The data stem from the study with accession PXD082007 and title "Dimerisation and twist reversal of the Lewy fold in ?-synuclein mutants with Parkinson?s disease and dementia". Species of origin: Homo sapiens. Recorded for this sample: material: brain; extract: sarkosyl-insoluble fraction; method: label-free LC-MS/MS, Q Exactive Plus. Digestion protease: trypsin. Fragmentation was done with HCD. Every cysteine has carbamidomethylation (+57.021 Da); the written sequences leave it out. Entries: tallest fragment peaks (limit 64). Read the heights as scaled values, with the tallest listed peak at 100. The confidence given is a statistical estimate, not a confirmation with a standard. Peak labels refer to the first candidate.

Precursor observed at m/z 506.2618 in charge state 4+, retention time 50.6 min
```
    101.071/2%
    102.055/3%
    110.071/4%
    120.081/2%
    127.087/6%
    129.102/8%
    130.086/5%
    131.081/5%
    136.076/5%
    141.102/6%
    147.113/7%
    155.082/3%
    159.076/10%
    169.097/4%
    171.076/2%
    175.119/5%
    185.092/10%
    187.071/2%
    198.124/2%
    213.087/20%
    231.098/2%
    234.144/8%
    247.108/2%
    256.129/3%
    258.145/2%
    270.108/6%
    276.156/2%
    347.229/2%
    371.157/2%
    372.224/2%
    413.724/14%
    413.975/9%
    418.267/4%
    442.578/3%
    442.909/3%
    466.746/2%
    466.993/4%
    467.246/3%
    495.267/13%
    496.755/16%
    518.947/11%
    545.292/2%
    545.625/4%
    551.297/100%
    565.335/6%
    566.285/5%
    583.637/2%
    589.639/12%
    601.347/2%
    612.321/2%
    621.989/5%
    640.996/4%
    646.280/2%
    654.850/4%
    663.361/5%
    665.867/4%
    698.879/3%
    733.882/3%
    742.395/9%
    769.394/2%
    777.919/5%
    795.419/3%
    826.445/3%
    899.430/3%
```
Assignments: 175.119 is y1 | 663.361 is y12²⁺ | 442.578 is y12³⁺ | 698.879 is y13²⁺ | 742.395 is y14²⁺ | 495.267 is y14³⁺ | 777.919 is y15²⁺ | 518.947 is y15³⁺ | 826.445 is y16²⁺ | 551.297 is y16³⁺ | 589.639 is y17³⁺ | 621.989 is y18³⁺ | 466.746 is y18⁴⁺ | 640.996 is y19³⁺ | 159.076 is b2 | 256.129 is b3 | 371.157 is b4 | 654.850 is y12-NH3²⁺ | 733.882 is y14-NH3²⁺ | 769.394 is y15-NH3²⁺ | 131.081 is a2 | 127.087 is internal GP-CO | 141.102 is internal PA-CO | 155.082 is internal GP | 169.097 is internal PA | 185.092 is internal PD-CO | 213.087 is internal PD | 270.108 is internal GPD | 136.076 is immonium Y | 442.909 is y12³⁺ iso1 | 466.993 is y18⁴⁺ iso1 | 467.246 is y18⁴⁺ iso2
Candidate sequences:
* TGPDPASAPGRGNYGPPVRR | 0.90
Modified residues: none; Chemical formula: C86H136N30O27; Error: -0.5 ppm; Share of listed intensity explained: 67%; Bonds covered: 9 of 19; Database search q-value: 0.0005; Species: Homo sapiens; Observed mass: 2021.018 Da; Residues whose order the peaks leave open: P9-R19